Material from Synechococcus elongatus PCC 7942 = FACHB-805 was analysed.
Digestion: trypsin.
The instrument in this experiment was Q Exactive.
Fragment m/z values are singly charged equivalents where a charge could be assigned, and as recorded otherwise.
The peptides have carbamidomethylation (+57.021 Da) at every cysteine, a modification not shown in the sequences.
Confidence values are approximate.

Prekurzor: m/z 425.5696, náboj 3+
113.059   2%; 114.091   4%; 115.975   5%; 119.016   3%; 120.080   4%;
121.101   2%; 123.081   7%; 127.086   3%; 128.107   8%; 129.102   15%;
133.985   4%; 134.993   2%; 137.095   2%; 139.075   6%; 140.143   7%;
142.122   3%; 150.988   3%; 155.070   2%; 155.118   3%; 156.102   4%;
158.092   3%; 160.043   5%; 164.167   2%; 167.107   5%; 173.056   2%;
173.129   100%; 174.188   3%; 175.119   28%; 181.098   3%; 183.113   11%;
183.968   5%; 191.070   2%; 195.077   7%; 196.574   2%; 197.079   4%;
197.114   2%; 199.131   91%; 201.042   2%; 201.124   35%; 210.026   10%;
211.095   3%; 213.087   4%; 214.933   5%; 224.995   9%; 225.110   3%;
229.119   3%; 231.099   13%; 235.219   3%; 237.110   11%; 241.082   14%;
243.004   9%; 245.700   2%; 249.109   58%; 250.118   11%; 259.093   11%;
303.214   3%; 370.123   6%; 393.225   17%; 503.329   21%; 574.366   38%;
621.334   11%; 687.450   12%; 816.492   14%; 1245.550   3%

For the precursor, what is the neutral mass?
1273.687 Da, calculated as (m/z − 1.00728) × 3.

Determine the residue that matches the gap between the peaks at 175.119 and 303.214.
The gap comes to 128.095. The residue that fits is lysine (K), residue mass 128.095.

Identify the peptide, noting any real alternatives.
#1 TVEEELASLKR, probability 99%

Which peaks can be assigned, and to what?
y1-NH3 at 158.092 | a2 at 173.129 | y1 at 175.119 | b2-H2O at 183.113 | b2 at 201.124 | y2 at 303.214 | y4 at 503.329 | y5 at 574.366 | y6 at 687.450 | y7 at 816.492

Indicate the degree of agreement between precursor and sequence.
The deviation from the calculated m/z of 425.5699 is -0.6 ppm.